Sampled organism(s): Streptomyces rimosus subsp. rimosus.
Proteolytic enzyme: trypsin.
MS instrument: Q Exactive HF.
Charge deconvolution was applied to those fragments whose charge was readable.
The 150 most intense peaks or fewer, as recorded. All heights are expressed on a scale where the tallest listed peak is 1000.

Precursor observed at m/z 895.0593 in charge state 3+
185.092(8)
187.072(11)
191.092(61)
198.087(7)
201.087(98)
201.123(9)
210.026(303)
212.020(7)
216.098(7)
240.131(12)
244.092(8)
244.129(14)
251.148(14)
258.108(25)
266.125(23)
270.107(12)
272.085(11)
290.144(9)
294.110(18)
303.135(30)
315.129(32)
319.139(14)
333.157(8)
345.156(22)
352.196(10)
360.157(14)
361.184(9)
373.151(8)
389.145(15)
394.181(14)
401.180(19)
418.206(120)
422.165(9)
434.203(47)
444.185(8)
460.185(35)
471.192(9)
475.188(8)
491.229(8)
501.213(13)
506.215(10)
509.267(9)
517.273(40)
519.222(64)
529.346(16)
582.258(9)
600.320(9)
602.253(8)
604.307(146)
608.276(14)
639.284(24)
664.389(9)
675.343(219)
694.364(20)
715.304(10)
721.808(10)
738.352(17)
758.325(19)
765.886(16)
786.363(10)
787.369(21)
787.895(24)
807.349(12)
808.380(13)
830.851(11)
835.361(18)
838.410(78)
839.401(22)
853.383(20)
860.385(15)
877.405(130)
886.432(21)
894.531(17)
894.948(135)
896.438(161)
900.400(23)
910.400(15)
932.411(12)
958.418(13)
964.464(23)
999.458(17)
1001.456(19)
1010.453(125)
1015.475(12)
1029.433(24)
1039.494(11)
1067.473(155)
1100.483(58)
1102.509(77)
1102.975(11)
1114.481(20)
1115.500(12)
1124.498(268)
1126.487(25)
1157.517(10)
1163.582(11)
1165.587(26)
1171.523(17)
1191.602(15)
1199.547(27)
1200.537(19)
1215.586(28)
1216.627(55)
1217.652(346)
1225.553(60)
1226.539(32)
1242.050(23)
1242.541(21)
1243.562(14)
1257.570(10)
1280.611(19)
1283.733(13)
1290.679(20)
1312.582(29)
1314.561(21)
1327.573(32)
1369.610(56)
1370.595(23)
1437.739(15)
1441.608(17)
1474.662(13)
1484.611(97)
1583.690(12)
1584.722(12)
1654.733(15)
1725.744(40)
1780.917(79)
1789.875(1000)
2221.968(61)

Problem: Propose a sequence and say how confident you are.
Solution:
- AEGGFGSTGGHAAVDGSTGGN[Deamidated]GYASVGADR (prob. 95%)

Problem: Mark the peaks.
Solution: 187.072 [internal EG] | 198.087 [internal TGG-H2O] | 201.087 [b2] | 216.098 [internal TGG] | 244.092 [internal EGG] | 244.129 [internal SVG] | 258.108 [b3] | 266.125 [internal GHA] | 290.144 [y2] | 315.129 [b4] | 319.139 [internal GGFG] | 361.184 [y3] | 401.180 [y4-NH3] | 418.206 [y4] | 444.185 [b5-H2O] | 491.229 [a6] | 501.213 [b6-H2O] | 506.215 [b12-H2O++] | 517.273 [y5] | 519.222 [b6] | 604.307 [y6] | 675.343 [y7] | 838.410 [y8] | 877.405 [y9-H2O] | 958.418 [b11] | 1010.453 [y10] | 1029.433 [b12] | 1067.473 [y11] | 1100.483 [b13] | 1102.975 [y25-NH3++] | 1124.498 [y12] | 1199.547 [b14] | 1225.553 [y13] | 1242.050 [y28++] | 1242.541 [y28++ isotope] | 1312.582 [y14] | 1314.561 [b15] | 1369.610 [y15] | 1484.611 [y16] | 1583.690 [y17] | 1654.733 [y18] | 1725.744 [y19] | 2221.968 [y25]

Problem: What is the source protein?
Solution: Deoxyuridine 5'-triphosphate nucleotidohydrolase (dut, A0ABY3YXG4), residues 141 to 170.

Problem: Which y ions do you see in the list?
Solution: y2, y3, y4, y5, y6, y7, y8, y10, y11, y12, y13, y14, y15, y16, y17, y18, y19, y25 and y28.